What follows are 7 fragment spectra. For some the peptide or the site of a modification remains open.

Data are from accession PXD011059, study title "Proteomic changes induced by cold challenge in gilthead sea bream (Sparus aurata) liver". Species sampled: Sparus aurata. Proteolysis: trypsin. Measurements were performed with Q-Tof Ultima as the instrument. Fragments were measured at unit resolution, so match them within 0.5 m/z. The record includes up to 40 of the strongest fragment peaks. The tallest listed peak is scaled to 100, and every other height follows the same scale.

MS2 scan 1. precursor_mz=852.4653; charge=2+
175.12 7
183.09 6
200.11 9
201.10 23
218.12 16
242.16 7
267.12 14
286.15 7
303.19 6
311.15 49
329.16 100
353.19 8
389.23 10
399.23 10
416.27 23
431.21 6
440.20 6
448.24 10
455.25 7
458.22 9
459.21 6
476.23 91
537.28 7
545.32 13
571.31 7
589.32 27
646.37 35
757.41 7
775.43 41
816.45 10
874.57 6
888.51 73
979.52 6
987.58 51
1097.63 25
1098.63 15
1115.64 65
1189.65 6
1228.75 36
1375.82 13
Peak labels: 175.12 (y(1)) | 303.19 (y(2)) | 416.27 (y(3)) | 545.32 (y(4)) | 646.37 (y(5)) | 775.43 (y(6)) | 888.51 (y(7)) | 987.58 (y(8)) | 1115.64 (y(9)) | 1228.75 (y(10)) | 1375.82 (y(11)) | 201.10 (b(2)) | 329.16 (b(3)) | 476.23 (b(4)) | 589.32 (b(5)) | 816.45 (b(7)) | 286.15 (y(2)-NH3) | 399.23 (y(3)-NH3) | 757.41 (y(6)-H2O) | 1097.63 (y(9)-H2O) | 183.09 (b(2)-H2O) | 311.15 (b(3)-H2O) | 458.22 (b(4)-H2O) | 571.31 (b(5)-H2O) | 448.24 (a(4))
Rank 1: [+28.0313]-TAQFIQVIETELQR (fairly confident, 90%)
Error: -5.5 ppm
Explained intensity: 85%
Protein's organism: Sparus aurata

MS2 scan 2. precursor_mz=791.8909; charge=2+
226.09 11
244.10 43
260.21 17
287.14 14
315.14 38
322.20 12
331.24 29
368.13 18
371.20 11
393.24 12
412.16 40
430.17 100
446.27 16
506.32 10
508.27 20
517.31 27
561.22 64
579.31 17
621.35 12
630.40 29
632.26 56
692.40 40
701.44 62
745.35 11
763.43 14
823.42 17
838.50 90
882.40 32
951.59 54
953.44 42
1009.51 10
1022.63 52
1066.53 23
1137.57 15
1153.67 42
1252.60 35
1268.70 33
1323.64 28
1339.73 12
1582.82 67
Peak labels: 260.21 (y(2)) | 331.24 (y(3)) | 446.27 (y(4)) | 517.31 (y(5)) | 630.40 (y(6)) | 701.44 (y(7)) | 838.50 (y(8)) | 951.59 (y(9)) | 1022.63 (y(10)) | 1153.67 (y(11)) | 1268.70 (y(12)) | 1339.73 (y(13)) | 244.10 (b(2)) | 315.14 (b(3)) | 430.17 (b(4)) | 561.22 (b(5)) | 632.26 (b(6)) | 745.35 (b(7)) | 882.40 (b(8)) | 953.44 (b(9)) | 1066.53 (b(10)) | 1137.57 (b(11)) | 1252.60 (b(12)) | 1323.64 (b(13)) | 226.09 (b(2)-H2O) | 412.16 (b(4)-H2O) | 287.14 (a(3))
Rank 1: [+27.9949]-TNADMALHALADALK (fairly confident, 90%)
Error: -9.4 ppm
Explained intensity: 80%
Protein's organism: Sparus aurata

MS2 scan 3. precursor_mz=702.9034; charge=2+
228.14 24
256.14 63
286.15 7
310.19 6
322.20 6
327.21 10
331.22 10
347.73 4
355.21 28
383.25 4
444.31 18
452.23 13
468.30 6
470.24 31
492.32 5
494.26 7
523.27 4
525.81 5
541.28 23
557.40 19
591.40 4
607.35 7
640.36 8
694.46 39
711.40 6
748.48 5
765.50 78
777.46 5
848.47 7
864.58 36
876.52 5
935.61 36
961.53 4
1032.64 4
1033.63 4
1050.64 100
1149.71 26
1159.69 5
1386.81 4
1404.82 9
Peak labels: 331.22 (y(3)) | 444.31 (y(4)) | 557.40 (y(5)) | 694.46 (y(6)) | 347.73 (y(6)^2+) | 765.50 (y(7)) | 383.25 (y(7)^2+) | 864.58 (y(8)) | 935.61 (y(9)) | 468.30 (y(9)^2+) | 1050.64 (y(10)) | 525.81 (y(10)^2+) | 1149.71 (y(11)) | 256.14 (b(2)) | 355.21 (b(3)) | 470.24 (b(4)) | 541.28 (b(5)) | 640.36 (b(6)) | 711.40 (b(7)) | 848.47 (b(8)) | 961.53 (b(9)) | 748.48 (y(7)-NH3) | 1032.64 (y(10)-H2O) | 1033.63 (y(10)-NH3) | 452.23 (b(4)-H2O) | 523.27 (b(5)-H2O) | 228.14 (a(2)) | 327.21 (a(3))
Rank 1: [+27.9949]-NLVDAVAHILGVR (fairly confident, 85%)
Error: +2.7 ppm
Explained intensity: 90%
Protein's organism: Sparus aurata

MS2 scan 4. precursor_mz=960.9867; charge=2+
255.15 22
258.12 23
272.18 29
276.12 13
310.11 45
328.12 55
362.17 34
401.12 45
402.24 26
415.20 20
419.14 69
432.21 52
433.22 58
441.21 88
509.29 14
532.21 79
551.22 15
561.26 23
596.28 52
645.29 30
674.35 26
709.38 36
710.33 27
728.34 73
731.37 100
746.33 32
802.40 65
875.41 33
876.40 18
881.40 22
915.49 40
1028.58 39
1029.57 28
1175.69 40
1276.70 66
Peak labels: 272.18 (y(2)) | 432.21 (y(3)) | 561.26 (y(4)) | 674.35 (y(5)) | 731.37 (y(6)) | 802.40 (y(7)) | 915.49 (y(8)) | 1028.58 (y(9)) | 1175.69 (y(10)) | 1276.70 (y(11)) | 419.14 (b(3)) | 532.21 (b(4)) | 645.29 (b(5)) | 746.33 (b(6)) | 255.15 (y(2)-NH3) | 415.20 (y(3)-NH3) | 401.12 (b(3)-H2O) | 728.34 (b(6)-H2O) | 875.41 (b(7)-H2O) | 876.40 (b(7)-H2O iso1) | 1029.57 (y(9) iso1)
Rank 1: [+28.0313]-ETC[+57.0215]LITFLLAGIEC[+57.0215]PR (fairly confident, 90%)
Error: -13.6 ppm
Explained intensity: 65%
Protein's organism: Sparus aurata

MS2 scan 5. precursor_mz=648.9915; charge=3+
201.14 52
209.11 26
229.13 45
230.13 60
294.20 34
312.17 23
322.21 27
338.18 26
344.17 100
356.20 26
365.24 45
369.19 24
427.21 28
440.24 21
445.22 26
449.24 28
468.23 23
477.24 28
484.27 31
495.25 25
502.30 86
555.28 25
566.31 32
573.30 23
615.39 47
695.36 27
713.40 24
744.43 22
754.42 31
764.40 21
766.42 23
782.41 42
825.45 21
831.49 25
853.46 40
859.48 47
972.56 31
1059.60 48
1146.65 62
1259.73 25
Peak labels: nothing assigned
Rank 1: no reliable match

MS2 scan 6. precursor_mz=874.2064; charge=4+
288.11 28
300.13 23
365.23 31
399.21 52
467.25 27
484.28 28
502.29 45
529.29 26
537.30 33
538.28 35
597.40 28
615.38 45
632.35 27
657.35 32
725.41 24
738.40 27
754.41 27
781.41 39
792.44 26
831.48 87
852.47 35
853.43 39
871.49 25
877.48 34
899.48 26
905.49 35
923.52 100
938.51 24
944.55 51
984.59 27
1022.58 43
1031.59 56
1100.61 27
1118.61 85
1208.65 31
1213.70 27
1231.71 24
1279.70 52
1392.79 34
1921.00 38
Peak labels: 365.23 (y(3)) | 502.29 (y(4)) | 615.38 (y(5)) | 831.48 (y(7)) | 944.55 (y(8)) | 1031.59 (y(9)) | 1118.61 (y(10)) | 1231.71 (y(11)) | 537.30 (b(5)) | 781.41 (b(7)) | 852.47 (b(8)) | 923.52 (b(9)) | 1022.58 (b(10)) | 1208.65 (b(12)) | 1279.70 (b(13)) | 1392.79 (b(14)) | 725.41 (b(15)^2+) | 1921.00 (b(19)) | 484.28 (y(4)-H2O) | 597.40 (y(5)-H2O) | 1100.61 (y(10)-H2O) | 1213.70 (y(11)-H2O) | 632.35 (b(6)-H2O) | 899.48 (y(27)-H2O^3+ or y(27)-NH3^3+) | 905.49 (y(27)^3+ or b(9)-H2O)
Rank 1: [+27.9949]-KHGSVIMAAVGEAIGKIDDLTGALSSLSELHAFK (fairly confident, 85%)
Error: -9.2 ppm
Explained intensity: 70%
Protein's organism: Sparus aurata

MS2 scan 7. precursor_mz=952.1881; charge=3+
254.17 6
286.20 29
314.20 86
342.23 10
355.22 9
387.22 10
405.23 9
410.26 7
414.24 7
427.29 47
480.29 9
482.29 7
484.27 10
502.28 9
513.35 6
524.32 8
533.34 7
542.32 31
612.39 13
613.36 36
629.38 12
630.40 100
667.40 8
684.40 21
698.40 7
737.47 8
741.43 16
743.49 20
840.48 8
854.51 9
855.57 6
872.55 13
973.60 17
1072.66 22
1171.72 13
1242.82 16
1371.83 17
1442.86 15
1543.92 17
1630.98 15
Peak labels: 405.23 (y(3)) | 533.34 (y(4)) | 630.40 (y(5)) | 743.49 (y(6)) | 872.55 (y(7)) | 973.60 (y(8)) | 1072.66 (y(9)) | 1171.72 (y(10)) | 1242.82 (y(11)) | 1371.83 (y(12)) | 1442.86 (y(13)) | 1543.92 (y(14)) | 1630.98 (y(15)) | 314.20 (b(3)) | 427.29 (b(4)) | 542.32 (b(5)) | 613.36 (b(6)) | 684.40 (b(7)) | 741.43 (b(8)) | 840.48 (b(9)) | 387.22 (y(3)-H2O) | 612.39 (y(5)-H2O) | 854.51 (y(7)-H2O) | 410.26 (b(4)-NH3) | 524.32 (b(5)-H2O) | 667.40 (b(7)-NH3) | 286.20 (a(3))
Rank 1: [+27.9949]-TALLDAAGVASLLSTAEAVVTEIPKEEK (fairly confident, 90%)
Error: +7.1 ppm
Explained intensity: 85%